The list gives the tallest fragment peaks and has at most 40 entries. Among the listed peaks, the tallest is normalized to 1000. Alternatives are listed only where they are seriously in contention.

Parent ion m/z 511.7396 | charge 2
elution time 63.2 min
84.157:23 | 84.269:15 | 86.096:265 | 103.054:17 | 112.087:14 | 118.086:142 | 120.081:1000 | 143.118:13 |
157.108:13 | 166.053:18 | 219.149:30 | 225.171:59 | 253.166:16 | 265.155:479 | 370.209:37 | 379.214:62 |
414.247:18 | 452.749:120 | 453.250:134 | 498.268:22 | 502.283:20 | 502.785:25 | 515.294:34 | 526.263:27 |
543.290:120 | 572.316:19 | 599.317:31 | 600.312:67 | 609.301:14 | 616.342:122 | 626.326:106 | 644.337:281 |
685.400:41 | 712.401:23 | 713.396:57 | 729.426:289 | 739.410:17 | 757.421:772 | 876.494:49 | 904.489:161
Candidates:
- GLIEDTVEM(+15.99) (45%)
- another sequence or form (55%)
Precursor neutral mass: 1021.465 Da
Interpreted peaks:
- y1, 166.05
- a2, 143.12
- imm. L/I, 86.10

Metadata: Biological source: Homo sapiens. The sample: run type: fraction series; strain: SK-N-MC expressing HLA-A*02:01; material: cells; health: Ewing sarcoma; treatment: interferon gamma; dose: 100 IU/mL; time: 24 h; extract: HLA class I peptides (bb7.2 immunoprecipitation); fraction: 2. There was no protease digestion in this experiment. Note that the data were acquired on Orbitrap Fusion with HCD fragmentation.